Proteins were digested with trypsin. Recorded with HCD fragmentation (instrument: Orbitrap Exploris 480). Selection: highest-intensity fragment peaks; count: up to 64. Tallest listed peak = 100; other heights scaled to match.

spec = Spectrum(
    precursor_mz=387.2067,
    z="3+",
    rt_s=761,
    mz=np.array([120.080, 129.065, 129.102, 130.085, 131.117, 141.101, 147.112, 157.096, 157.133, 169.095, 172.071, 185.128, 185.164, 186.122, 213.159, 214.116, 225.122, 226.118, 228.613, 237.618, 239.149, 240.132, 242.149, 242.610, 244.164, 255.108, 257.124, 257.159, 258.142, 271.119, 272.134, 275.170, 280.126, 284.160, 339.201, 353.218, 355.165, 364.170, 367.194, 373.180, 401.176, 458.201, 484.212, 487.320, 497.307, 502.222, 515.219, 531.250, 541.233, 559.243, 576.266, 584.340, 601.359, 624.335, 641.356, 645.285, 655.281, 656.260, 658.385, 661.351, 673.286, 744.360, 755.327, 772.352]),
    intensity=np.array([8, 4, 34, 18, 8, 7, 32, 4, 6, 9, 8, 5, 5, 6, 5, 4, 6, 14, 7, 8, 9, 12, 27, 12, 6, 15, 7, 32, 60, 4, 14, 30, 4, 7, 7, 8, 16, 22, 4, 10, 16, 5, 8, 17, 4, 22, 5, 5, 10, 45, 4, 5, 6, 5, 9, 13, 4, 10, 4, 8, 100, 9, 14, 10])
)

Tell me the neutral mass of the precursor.
Neutral mass: 1158.598 Da; formula: (m/z − 1.00728) × 3.

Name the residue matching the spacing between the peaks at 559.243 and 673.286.
For a gap of 114.043, the match is asparagine (N), with residue mass 114.043.

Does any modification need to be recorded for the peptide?
No.

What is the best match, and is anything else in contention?
DRETGNVLQK, very strong

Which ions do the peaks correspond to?
y1 at 147.112; y2 at 275.170; y4 at 487.320; y4^2 at 244.164; y5 at 601.359; y6 at 658.385; b2 at 272.134; b3 at 401.176; b4 at 502.222; b5 at 559.243; b5^2 at 280.126; b6 at 673.286; b7 at 772.352; y1-18 at 129.102; y1-17 at 130.085; y2-18 at 257.159; y2-17 at 258.142; y5-17 at 584.340; y6-17 at 641.356; b2-17 at 255.108; b4-18 at 484.212; b4-18^2 at 242.610; b5-18 at 541.233; b5-18^2 at 271.119; b6-18 at 655.281; b6-17 at 656.260; b7-17 at 755.327; a3 at 373.180; a5 at 531.250; a7 at 744.360; internal GN at 172.071; internal VL-28 at 185.164; internal NV-28 at 186.122; internal VL at 213.159; internal NV at 214.116; internal LQ at 242.149